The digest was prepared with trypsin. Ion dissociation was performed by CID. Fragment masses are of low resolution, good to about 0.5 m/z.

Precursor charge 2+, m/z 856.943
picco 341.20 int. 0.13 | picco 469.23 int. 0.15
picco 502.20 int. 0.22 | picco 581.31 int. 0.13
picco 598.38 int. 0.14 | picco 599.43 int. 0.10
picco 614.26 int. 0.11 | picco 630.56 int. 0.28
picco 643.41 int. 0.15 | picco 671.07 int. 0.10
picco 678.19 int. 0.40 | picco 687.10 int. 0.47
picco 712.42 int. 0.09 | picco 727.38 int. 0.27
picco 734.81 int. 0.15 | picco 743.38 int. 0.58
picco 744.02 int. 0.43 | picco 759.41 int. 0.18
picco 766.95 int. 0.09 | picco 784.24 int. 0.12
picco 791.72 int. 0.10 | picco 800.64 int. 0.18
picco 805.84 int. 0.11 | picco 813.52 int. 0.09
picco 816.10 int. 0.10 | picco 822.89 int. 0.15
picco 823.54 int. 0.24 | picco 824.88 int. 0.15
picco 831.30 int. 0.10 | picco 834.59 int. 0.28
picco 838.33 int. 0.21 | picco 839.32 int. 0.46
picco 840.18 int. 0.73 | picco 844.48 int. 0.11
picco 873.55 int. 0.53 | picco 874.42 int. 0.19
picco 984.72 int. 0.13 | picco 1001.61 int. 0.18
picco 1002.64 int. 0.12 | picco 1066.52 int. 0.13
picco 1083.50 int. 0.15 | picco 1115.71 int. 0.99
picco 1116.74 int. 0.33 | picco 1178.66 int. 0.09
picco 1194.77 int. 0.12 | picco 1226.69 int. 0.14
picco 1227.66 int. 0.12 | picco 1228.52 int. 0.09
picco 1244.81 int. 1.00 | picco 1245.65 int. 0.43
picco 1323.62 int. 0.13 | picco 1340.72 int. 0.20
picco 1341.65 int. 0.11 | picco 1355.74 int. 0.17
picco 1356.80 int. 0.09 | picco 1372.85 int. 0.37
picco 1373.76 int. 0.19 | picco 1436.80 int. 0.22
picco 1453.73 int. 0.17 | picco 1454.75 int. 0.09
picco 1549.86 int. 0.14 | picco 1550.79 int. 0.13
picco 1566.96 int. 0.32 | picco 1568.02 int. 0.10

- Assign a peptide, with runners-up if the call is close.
  1. LNIQENQNEQEIIK (confidence 0.99)

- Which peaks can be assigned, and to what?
  502.20 = y4, 630.56 = y5, 759.41 = y6, 873.55 = y7, 1001.61 = y8, 1115.71 = y9, 1244.81 = y10, 1372.85 = y11, 687.10 = y11 2+, 743.38 = y12 2+, 800.64 = y13 2+, 341.20 = b3, 469.23 = b4, 598.38 = b5, 712.42 = b6, 1083.50 = b9, 1340.72 = b11, 1453.73 = b12, 1566.96 = b13, 1226.69 = y10-H2O, 1355.74 = y11-NH3, 581.31 = b5-NH3, 823.54 = b7-NH3, 1066.52 = b9-NH3, 1194.77 = b10-NH3, 1323.62 = b11-NH3, 1436.80 = b12-NH3, 1549.86 = b13-NH3, 874.42 = y7 M+1, 1002.64 = y8 M+1, 1116.74 = y9 M+1, 1227.66 = y10-H2O M+1, 1245.65 = y10 M+1, 1341.65 = b11 M+1, 1356.80 = y11-NH3 M+1, 1373.76 = y11 M+1, 1454.75 = b12 M+1, 1550.79 = b13-NH3 M+1, 1568.02 = b13 M+1

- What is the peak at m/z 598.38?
  The signal at m/z 598.38 is annotated b5: the first 5 residues (LNIQE), charge 1+.